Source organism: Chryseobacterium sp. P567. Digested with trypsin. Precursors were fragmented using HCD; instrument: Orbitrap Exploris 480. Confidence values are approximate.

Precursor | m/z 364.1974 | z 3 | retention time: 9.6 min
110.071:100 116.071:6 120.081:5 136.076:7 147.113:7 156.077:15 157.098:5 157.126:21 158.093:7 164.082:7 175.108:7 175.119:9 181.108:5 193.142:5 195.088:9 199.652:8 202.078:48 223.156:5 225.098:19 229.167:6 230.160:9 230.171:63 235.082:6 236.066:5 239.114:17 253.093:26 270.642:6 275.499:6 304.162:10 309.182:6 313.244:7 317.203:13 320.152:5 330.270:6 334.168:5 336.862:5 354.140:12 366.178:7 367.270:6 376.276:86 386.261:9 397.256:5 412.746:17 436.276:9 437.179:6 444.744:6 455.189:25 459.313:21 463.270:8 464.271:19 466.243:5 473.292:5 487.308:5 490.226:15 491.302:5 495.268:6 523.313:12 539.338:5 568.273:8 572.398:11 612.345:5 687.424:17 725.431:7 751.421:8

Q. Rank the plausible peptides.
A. TTHDIM(ox)K(tmt) - confident

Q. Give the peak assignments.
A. 376.276 y1, 523.313 y2, 751.421 y4, 444.744 y5(2+), 495.268 y6(2+), 455.189 b4, 568.273 b5, 459.313 y2-64, 572.398 y3-64, 687.424 y4-64, 412.746 y5-64(2+), 463.270 y6-64(2+), 437.179 b4-18, 175.108 a2, 354.140 internal-THD, 366.178 internal-HDI, 110.071 Imm-H, 230.171 cleaved tag

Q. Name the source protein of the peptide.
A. ABC transporter ATP-binding protein (EG352_10480, A0A1Z3W3U4, Chryseobacterium indologenes), residues 176 to 182 (shared; other genes: 5).

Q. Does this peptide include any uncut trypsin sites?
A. Missed sites: 0.